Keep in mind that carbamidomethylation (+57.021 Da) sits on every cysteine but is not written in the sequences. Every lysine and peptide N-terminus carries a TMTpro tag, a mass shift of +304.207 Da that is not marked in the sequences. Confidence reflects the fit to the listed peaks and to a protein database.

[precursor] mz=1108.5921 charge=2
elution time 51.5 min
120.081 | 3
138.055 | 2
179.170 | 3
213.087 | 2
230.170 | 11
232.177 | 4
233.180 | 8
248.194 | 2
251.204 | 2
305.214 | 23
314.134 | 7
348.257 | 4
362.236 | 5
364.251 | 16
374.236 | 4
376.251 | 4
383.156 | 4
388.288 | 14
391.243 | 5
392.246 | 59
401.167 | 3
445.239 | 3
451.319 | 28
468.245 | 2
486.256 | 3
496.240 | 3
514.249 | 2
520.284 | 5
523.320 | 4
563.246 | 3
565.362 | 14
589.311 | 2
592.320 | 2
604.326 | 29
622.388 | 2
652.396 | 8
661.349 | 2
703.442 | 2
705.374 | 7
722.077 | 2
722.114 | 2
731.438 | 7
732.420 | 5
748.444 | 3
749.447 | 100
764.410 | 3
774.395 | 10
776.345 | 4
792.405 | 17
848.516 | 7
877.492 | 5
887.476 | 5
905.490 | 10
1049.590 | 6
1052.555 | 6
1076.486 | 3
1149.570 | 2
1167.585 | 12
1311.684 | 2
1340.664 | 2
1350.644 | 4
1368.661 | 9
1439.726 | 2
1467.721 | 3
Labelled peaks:
* 451.319 = y1
* 565.362 = y2
* 652.396 = y3
* 749.447 = y4
* 848.516 = y5
* 1049.590 = y7
* 1311.684 = y9
* 392.246 = b1
* 604.326 = b3
* 705.374 = b4
* 792.405 = b5
* 905.490 = b6
* 1052.555 = b7
* 1167.585 = b8
* 1368.661 = b10
* 1467.721 = b11
* 731.438 = y4-H2O
* 732.420 = y4-NH3
* 774.395 = b5-H2O
* 887.476 = b6-H2O
* 1149.570 = b8-H2O
* 1350.644 = b10-H2O
* 364.251 = a1
* 764.410 = a5
* 877.492 = a6
* 1340.664 = a10
* 1439.726 = a11
* 213.087 = int(PD)
* 314.134 = int(PDT)
* 401.167 = int(PDTS)
* 514.249 = int(PDTSI)
* 120.081 = F immonium
* 305.214 = whole tag
Suggested sequence: SPDTSIFDSNVPSNK
Confidence in the match: secure, 99%
PTMs: only the fixed ones | Mass error: +3.6 ppm | Explained intensity: 78% | From protein: Zinc finger CCCH domain-containing protein 14 (Zc3h14, Q7TMD5) | Position in protein: 85-99 | Residues whose order the peaks leave open: P2-D3, S9-N10

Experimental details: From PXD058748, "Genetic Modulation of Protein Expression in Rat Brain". This one is from Rattus norvegicus. The sample was digested using trypsin. Fragmentation was carried out by HCD, with Orbitrap Fusion as the instrument.